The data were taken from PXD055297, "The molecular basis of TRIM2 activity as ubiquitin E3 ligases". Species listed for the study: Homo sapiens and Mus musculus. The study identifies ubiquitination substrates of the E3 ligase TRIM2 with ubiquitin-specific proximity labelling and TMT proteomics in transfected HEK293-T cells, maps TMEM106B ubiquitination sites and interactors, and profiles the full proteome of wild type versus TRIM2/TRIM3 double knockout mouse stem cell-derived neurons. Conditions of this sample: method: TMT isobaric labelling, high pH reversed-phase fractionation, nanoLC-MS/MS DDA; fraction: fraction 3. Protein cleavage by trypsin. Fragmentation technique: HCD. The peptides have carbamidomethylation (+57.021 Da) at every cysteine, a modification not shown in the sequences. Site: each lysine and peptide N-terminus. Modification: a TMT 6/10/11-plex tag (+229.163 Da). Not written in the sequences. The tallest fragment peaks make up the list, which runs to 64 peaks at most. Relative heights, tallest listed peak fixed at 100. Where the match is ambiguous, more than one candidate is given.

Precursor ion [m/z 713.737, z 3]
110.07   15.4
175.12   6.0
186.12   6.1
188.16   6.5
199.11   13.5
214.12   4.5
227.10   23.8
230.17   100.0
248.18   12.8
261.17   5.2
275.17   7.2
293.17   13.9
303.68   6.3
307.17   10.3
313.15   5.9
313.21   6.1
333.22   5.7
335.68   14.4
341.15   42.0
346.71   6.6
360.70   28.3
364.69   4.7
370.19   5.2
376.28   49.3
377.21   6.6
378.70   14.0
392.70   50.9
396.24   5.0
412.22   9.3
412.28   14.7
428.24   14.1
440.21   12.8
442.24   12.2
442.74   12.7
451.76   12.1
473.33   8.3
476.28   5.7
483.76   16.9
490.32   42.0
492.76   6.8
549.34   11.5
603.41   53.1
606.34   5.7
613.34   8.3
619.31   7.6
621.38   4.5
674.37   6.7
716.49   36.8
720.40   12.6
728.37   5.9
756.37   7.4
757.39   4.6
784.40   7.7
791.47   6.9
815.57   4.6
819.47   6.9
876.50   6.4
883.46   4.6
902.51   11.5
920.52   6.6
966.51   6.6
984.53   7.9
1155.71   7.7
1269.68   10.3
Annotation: 376.28: y1+ +K; 490.32: y2+ +N; 603.41: y3+ +L; 716.49: y4+ +I; 815.57: y5+ +V; 1155.71: y8+ +PEN; 377.21: b1+ +M[Oxidation]; 476.28: b2+ +V; 613.34: b3+ +H; 307.17: b3++; 335.68: b4++ +G; 784.40: b5+ +N; 392.70: b5++; 883.46: b6+ +V; 442.24: b6++; 984.53: b7+ +T; 492.76: b7++; 412.28: b2-CH4SO+; 549.34: b3-CH4SO+; 720.40: b5-CH4SO+; 819.47: b6-CH4SO+; 920.52: b7-CH4SO+; 966.51: b7-H2O+; 483.76: b7-H2O++; 186.12: int. NV-CO; 199.11: int. TP; 214.12: int. NV; 227.10: int. PE; 341.15: int. PEN; 412.22: int. NVTP; 440.21: int. PENV; 110.07: imm(H); 230.17: intact tag; 442.74: b6++ M+1
Possible sequences: {"M[Oxidation]VHGNVTPENVILNK": "almost certain"}
Formula: C88[13C]8H161N23[15N]2O27S; Bond coverage: 12 of 14; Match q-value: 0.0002; Protein: SCY1-like protein 2 (Scyl2, Q8CFE4); Taxon: Mus musculus; Precursor neutral mass: 2138.189 Da; Order not fixed by the main ion series: P8-N10